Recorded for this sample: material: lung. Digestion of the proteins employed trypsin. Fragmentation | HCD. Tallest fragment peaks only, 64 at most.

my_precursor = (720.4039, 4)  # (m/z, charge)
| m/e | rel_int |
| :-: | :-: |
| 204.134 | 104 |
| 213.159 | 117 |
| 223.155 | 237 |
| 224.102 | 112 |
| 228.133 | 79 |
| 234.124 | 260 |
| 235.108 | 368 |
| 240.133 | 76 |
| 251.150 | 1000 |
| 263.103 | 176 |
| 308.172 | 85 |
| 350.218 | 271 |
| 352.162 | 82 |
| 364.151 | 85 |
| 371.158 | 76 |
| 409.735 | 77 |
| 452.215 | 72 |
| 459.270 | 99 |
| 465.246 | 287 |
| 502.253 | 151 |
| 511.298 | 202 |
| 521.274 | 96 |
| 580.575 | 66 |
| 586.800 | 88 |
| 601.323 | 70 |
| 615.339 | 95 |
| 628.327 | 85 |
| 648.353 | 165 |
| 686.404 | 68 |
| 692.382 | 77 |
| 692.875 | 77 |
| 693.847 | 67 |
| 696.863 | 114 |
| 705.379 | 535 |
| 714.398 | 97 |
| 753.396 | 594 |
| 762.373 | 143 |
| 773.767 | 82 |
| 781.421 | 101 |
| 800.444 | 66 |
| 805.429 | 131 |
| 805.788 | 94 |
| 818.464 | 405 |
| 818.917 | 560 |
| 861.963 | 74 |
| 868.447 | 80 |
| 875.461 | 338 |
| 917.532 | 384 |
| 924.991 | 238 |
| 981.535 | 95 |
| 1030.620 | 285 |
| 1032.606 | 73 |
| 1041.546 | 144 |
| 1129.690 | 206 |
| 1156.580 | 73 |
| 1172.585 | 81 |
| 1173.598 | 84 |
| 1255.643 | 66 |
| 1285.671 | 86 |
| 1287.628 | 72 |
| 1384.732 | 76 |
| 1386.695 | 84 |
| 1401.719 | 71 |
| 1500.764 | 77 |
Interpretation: LHVDPENFRLLGNMIVIVLGHH(cam)LGK
Match probability: 0.70
Measured neutral mass: 2877.586 Da
Ion assignments: 204.13: y2, 511.30: y4, 648.35: y5, 705.38: y6, 818.46: y7, 409.74: y7++, 917.53: y8, 459.27: y8++, 1030.62: y9, 1129.69: y10, 251.15: b2, 350.22: b3, 465.25: b4, 753.40: b13++, 818.92: b14++, 875.46: b15++, 924.99: b16++, 981.54: b17++, 223.16: a2, 213.16: int(IV), 308.17: int(H(cam)L), 352.16: int(HVD), 502.25: int(LGHH(cam))